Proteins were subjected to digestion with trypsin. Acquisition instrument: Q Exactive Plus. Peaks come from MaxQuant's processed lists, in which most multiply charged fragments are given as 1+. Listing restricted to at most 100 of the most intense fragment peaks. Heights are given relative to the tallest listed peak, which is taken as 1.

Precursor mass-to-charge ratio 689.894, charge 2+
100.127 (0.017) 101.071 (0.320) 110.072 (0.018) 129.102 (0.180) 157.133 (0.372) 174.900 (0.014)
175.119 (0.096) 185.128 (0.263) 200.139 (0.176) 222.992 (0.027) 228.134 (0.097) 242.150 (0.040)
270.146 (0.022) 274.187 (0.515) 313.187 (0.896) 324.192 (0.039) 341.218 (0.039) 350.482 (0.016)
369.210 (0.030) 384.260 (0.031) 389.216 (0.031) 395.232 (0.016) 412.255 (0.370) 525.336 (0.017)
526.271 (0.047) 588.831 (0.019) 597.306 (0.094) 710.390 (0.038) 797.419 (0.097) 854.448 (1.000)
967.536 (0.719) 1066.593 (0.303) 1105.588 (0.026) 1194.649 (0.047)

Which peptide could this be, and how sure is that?
AIQVLGSIAHDVR
Confidence in the match: 0.99

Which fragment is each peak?
175.119 y1+ +R, 274.187 y2+ +V, 389.216 y3+ +D, 526.271 y4+ +H, 597.306 y5+ +A, 710.390 y6+ +I, 797.419 y7+ +S, 854.448 y8+ +G, 967.536 y9+ +L, 1066.593 y10+ +V, 1194.649 y11+ +Q, 185.128 b2+ +AI, 313.187 b3+ +Q, 412.255 b4+ +V, 525.336 b5+ +L, 1105.588 b11+, 588.831 y11-H2O++, 395.232 b4-NH3+, 157.133 a2+, 384.260 a4+, 200.139 internal QV-CO, 228.134 internal QV, 242.150 internal IQ, 341.218 internal IQV, 101.071 Imm-Q, 110.072 Imm-H

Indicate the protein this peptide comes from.
Archaeal thermosome (ths3, A0A060HRT5), residues 88 to 100.